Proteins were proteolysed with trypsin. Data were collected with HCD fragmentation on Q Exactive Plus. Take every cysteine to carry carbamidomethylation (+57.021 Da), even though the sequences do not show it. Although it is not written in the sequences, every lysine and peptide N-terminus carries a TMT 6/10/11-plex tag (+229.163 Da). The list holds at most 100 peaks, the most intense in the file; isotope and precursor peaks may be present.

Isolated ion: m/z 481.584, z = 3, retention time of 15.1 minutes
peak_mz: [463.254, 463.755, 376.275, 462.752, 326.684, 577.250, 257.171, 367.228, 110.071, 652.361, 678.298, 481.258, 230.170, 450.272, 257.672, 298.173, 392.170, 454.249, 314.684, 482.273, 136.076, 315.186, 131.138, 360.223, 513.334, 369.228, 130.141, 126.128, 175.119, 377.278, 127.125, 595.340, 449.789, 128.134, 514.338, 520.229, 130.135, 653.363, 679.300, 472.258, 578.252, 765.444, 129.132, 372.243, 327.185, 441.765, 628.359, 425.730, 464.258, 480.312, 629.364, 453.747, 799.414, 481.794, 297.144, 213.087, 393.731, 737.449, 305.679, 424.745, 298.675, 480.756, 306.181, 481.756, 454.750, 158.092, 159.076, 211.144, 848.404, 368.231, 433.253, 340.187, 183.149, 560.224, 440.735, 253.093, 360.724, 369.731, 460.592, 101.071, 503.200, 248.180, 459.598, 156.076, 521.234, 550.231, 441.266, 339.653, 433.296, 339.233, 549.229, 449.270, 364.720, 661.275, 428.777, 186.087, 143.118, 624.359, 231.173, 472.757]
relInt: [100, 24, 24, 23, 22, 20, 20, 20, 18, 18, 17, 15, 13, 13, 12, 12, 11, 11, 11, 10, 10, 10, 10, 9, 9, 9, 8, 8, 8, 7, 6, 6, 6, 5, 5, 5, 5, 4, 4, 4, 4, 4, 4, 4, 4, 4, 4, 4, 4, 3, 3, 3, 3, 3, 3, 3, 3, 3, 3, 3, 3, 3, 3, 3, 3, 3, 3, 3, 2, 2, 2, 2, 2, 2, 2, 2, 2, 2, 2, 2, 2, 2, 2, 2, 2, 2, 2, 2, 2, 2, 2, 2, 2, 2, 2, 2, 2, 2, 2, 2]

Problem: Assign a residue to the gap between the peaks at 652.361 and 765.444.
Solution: Gap of 113.083 observed, consistent with residue mass 113.084 for leucine or isoleucine (L/I).

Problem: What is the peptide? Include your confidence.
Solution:
* HIN(+0.98)GLTGQGCR [0.98]

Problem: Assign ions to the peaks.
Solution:
175.12	y1
392.17	y3
520.23	y4
577.25	y5
678.30	y6
339.65	y6^2+
848.40	y8
367.23	b1
595.34	b3
298.17	b3^2+
652.36	b4
326.68	b4^2+
765.44	b5
158.09	y1-NH3
503.20	y4-NH3
560.22	y5-NH3
661.28	y6-NH3
424.75	b6-H2O^2+
453.75	b7-NH3^2+
339.23	a1
737.45	a5
101.07	imm(Q)
110.07	imm(H)
230.17	cleaved tag
126.13	reporter ion
127.13	reporter ion
128.13	reporter ion
129.13	reporter ion
130.14	reporter ion
130.14	reporter ion
131.14	reporter ion
231.17	cleaved tag isotope
298.68	b3^2+ isotope
327.19	b4^2+ isotope
368.23	b1 isotope
521.23	y4 isotope
578.25	y5 isotope
653.36	b4 isotope
679.30	y6 isotope

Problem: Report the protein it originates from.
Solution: CobW/HypB/UreG nucleotide-binding domain-containing protein (E8L03_11715, A0ABX6NH10), residues 165 to 175 (other genes whose proteins hold it: 1).

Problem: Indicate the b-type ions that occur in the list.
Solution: b1, b3, b4 and b5.

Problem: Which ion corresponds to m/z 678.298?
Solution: m/z 678.298 is labelled y6, which refers to the last 6 residues (TGQGCR), charge 1+.

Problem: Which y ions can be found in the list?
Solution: y1, y3, y4, y5, y6 and y8.